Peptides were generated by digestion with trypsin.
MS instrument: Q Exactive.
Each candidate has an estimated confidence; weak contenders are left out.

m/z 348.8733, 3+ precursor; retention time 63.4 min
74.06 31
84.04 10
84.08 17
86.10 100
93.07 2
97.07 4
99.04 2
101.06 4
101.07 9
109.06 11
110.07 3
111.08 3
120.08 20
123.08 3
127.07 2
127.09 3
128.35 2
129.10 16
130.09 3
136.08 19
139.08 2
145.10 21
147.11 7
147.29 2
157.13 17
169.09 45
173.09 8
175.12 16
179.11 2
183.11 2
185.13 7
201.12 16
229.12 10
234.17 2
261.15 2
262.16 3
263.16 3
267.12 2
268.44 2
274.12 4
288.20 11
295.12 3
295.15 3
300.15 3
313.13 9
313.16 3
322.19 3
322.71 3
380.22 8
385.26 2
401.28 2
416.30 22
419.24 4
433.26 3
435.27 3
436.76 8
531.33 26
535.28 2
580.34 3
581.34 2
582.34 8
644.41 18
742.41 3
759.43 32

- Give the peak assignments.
  175.12 (y1 +R), 288.20 (y2 +L), 416.30 (y3 +K), 531.33 (y4 +D), 644.41 (y5 +I), 322.71 (y5++), 759.43 (y6 +D), 380.22 (y6++), 436.76 (y7++ +L), 173.09 (b2 +TA), 742.41 (y6-NH3), 74.06 (a1), 145.10 (a2), 157.13 (AL-CO internal), 185.13 (AL internal), 201.12 (LD-CO internal), 229.12 (LD internal), 300.15 (ALD internal), 84.08 (imm(K-NH3)), 86.10 (imm(L/I))

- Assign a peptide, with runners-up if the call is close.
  {"TALDIDKLR": "99%"}

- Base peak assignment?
  Ion: imm(L/I). m/z: 86.10. Corresponds to the immonium ion of leucine or isoleucine.

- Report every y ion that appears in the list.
  y1, y2, y3, y4, y5, y6 and y7.

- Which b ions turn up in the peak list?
  b2.

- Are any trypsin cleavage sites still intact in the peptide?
  Yes, 1: after K7.